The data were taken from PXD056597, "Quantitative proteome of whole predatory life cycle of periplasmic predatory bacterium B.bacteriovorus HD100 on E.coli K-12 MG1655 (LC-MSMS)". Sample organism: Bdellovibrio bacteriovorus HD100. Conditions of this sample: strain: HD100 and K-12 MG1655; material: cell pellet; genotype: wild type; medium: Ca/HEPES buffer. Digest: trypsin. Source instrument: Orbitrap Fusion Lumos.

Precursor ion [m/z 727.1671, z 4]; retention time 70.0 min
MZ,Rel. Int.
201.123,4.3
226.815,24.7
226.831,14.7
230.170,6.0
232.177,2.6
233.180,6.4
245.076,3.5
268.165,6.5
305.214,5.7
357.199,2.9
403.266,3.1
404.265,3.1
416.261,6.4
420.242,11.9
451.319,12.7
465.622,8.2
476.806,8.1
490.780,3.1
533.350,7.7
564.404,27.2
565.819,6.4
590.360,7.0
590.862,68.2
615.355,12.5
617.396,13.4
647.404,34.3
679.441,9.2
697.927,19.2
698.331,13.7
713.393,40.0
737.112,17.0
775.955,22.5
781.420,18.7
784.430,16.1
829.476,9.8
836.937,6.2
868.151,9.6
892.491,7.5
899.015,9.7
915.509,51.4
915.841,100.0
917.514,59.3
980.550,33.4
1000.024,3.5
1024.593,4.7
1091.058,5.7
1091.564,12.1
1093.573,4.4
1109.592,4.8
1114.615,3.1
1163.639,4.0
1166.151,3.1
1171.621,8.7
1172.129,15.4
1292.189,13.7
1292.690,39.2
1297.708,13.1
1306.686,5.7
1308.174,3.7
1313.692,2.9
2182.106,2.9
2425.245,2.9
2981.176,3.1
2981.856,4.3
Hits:
1. [TMTpro]-DYDK[TMTpro]VQEADRVSLVDLK[TMTpro], probability 0.99
Modified residues: a TMTpro tag on the N-terminus, a TMTpro tag on K4 and a TMTpro tag on K17 | Theoretical neutral mass: 2904.6378 Da | Explained intensity: 18% | Source protein: Aconitate hydratase A (leuC, Q6MJJ3) | Position in protein: 688-704 | Species: Bdellovibrio bacteriovorus | Neutral mass: 2904.639 Da | Order taken from the database: Y2-D3, Q6-D9, R10-D15
Ions assigned:
  305.214 whole tag
  420.242 b1
  451.319 y1
  564.404 y2
  565.819 b4^2
  615.355 b5^2
  617.396 y8^2
  698.331 b3
  781.420 b15^3
  829.476 y16^3
  836.937 b9^2
  1171.621 b15^2
  1172.129 b15^2 M+1